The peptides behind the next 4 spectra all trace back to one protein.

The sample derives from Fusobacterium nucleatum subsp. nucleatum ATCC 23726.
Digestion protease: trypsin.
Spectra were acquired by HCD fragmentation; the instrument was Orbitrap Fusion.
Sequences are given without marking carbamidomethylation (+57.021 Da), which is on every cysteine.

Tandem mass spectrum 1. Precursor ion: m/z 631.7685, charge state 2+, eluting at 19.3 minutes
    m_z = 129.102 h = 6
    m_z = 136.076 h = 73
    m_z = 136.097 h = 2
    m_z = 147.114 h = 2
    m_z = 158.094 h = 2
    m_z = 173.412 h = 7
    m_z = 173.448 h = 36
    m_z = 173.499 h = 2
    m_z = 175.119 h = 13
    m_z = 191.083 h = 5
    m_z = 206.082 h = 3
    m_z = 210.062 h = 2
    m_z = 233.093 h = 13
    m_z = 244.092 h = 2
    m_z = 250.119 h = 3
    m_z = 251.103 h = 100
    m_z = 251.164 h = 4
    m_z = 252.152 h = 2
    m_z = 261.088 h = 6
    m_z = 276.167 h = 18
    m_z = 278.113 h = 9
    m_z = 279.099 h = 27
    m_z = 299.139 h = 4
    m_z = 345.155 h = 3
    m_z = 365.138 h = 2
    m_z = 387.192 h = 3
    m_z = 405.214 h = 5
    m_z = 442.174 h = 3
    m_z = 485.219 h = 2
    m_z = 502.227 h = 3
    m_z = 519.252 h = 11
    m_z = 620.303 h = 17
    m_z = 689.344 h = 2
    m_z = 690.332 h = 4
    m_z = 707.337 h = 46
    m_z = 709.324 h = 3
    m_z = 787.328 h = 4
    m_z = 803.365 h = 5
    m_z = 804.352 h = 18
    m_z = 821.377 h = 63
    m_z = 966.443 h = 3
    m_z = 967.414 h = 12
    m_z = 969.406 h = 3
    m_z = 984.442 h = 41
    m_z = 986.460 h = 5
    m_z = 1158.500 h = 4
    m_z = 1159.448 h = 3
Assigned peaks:
175.119 → y1
276.167 → y2
405.214 → y3
519.252 → y4
620.303 → y5
707.337 → y6
821.377 → y7
984.442 → y8
279.099 → b2
158.094 → y1-NH3
502.227 → y4-NH3
803.365 → y7-H2O
804.352 → y7-NH3
967.414 → y8-NH3
261.088 → b2-H2O
251.103 → a2
244.092 → int(NE)
250.119 → int(YN-CO)
278.113 → int(YN)
136.076 → imm. Y
Best candidate: DYYNSTNETR
Certainty: almost certain

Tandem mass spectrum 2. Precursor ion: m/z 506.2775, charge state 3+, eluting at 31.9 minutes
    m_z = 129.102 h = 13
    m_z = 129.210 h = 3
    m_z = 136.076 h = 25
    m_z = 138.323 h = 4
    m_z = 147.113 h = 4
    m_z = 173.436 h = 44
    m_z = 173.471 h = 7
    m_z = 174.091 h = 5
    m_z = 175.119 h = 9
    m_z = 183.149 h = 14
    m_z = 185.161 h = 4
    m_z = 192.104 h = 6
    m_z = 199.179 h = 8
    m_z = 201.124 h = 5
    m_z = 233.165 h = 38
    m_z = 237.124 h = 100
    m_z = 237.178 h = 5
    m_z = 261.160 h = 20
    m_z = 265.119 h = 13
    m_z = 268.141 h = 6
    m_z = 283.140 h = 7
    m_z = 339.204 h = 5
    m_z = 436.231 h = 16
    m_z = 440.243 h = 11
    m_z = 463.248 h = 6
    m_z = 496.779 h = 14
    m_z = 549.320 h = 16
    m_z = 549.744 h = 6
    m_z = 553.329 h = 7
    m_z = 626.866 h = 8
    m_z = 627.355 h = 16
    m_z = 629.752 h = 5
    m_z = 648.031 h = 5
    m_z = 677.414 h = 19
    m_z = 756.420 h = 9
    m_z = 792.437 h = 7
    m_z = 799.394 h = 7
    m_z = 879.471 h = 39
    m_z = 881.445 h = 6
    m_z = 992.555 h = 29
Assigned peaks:
175.119 → y1
436.231 → y3
549.320 → y4
677.414 → y5
339.204 → y5²⁺
792.437 → y6
879.471 → y7
440.243 → y7²⁺
992.555 → y8
496.779 → y8²⁺
553.329 → y9²⁺
626.866 → y10²⁺
265.119 → b2
237.124 → a2
201.124 → int(IS)
233.165 → int(FI-CO)
261.160 → int(FI)
136.076 → imm. Y
Best candidate: TYFIISDKIFNR
Certainty: almost certain

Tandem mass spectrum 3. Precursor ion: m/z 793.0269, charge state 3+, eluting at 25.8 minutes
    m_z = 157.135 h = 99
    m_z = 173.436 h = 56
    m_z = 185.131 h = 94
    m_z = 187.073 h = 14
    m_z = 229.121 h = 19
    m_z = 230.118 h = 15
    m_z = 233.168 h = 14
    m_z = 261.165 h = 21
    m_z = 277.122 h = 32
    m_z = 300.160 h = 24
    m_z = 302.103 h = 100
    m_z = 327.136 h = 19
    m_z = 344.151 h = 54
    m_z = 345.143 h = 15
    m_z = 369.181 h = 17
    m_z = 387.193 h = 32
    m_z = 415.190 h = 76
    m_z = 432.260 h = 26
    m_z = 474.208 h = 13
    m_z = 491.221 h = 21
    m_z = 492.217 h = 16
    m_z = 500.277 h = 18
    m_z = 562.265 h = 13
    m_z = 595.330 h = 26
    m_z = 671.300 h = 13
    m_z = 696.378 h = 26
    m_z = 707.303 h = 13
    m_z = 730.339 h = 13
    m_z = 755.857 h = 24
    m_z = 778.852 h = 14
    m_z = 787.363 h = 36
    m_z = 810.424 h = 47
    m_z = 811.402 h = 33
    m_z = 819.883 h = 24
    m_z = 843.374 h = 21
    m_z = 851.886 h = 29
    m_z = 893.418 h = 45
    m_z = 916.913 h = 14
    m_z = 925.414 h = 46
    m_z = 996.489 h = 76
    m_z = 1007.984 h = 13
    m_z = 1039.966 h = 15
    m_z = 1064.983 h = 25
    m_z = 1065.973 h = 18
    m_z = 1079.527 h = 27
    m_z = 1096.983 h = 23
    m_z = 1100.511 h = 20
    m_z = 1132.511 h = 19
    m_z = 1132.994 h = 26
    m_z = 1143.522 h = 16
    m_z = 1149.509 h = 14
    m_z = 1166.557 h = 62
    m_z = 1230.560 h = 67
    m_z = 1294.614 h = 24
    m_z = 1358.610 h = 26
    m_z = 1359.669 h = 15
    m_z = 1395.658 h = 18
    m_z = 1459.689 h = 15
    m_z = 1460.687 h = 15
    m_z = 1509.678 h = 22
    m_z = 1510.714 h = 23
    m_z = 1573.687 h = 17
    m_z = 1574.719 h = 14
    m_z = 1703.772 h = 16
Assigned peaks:
432.260 → y3
595.330 → y4
696.378 → y5
810.424 → y6
996.489 → y8
1143.522 → y9
1230.560 → y10
1358.610 → y11
1459.689 → y12
730.339 → y12²⁺
787.363 → y13²⁺
851.886 → y14²⁺
925.414 → y15²⁺
1096.983 → y18²⁺
1132.511 → y19²⁺
185.131 → b2
300.160 → b3
415.190 → b4
1079.527 → y9-CH4SO
1166.557 → y10-CH4SO
1294.614 → y11-CH4SO
671.300 → y11-NH3²⁺
778.852 → y13-NH3²⁺
819.883 → y14-CH4SO²⁺
843.374 → y14-NH3²⁺
893.418 → y15-CH4SO²⁺
916.913 → y15-NH3²⁺
1064.983 → y18-CH4SO²⁺
1100.511 → y19-CH4SO²⁺
157.135 → a2
387.193 → a4
187.073 → int(AD)
229.121 → int(DL)
230.118 → int(TQ)
233.168 → int(LF-CO)
261.165 → int(LF)
277.122 → int(FE)
302.103 → int(ADD)
327.136 → int(ENT-H2O)
344.151 → int(DDL)
345.143 → int(ENT)
491.221 → int(DDLF)
492.217 → int(FENT)
1460.687 → y12 isotope
Best candidate: IADDLFENTQSM(ox)GENTYREK
Certainty: almost certain

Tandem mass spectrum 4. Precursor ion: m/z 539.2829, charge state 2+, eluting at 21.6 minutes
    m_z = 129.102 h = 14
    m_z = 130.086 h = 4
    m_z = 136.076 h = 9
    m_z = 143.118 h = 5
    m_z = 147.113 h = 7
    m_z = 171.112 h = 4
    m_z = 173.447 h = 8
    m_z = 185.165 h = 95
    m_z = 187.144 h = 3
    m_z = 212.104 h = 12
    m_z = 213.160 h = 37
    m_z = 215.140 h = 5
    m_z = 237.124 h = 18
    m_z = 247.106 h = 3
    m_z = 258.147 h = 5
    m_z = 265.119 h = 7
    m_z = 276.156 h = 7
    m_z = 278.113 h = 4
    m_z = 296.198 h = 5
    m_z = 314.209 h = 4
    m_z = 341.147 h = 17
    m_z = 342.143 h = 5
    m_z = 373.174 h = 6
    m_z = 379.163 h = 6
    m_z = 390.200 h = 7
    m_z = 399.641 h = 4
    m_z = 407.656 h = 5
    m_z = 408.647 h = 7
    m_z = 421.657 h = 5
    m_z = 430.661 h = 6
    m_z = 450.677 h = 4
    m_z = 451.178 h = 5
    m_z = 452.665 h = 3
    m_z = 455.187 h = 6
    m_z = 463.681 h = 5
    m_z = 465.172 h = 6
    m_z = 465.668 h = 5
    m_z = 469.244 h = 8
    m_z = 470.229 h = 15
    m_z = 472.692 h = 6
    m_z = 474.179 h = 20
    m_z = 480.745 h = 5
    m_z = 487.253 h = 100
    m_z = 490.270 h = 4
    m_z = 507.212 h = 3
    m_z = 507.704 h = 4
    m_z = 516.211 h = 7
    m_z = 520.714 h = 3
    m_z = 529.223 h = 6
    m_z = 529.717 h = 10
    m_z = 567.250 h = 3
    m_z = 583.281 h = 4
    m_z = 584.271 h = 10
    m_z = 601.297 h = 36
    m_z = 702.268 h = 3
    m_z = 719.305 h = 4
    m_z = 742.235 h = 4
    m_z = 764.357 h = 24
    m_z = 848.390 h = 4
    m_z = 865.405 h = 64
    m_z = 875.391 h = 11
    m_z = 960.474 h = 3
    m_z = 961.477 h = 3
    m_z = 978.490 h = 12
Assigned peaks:
147.113 → y1
276.156 → y2
390.200 → y3
487.253 → y4
601.297 → y5
764.357 → y6
865.405 → y7
978.490 → y8
213.160 → b2
314.209 → b3
129.102 → y1-H2O
130.086 → y1-NH3
258.147 → y2-H2O
373.174 → y3-NH3
469.244 → y4-H2O
470.229 → y4-NH3
583.281 → y5-H2O
584.271 → y5-NH3
960.474 → y8-H2O
480.745 → y8-H2O²⁺
296.198 → b3-H2O
185.165 → a2
187.144 → int(LT-CO)
212.104 → int(NP)
215.140 → int(LT)
237.124 → int(TY-CO)
247.106 → int(TY-H2O)
265.119 → int(TY)
278.113 → int(YN)
341.147 → int(PNE)
379.163 → int(TYN)
455.187 → int(NPNE)
136.076 → imm. Y
961.477 → y8-H2O isotope
Best candidate: VLTYNPNEK
Certainty: almost certain

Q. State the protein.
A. Uncharacterized protein (HMPREF0397_1798, D5RF13).

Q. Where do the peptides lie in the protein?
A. DYYNSTNETR (89-98), IADDLFENTQSMGENTYREK (135-154), VLTYNPNEK (164-172), TYFIISDKIFNR (315-326).

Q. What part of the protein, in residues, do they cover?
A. Residue count: 51 covered of 364 total (14%).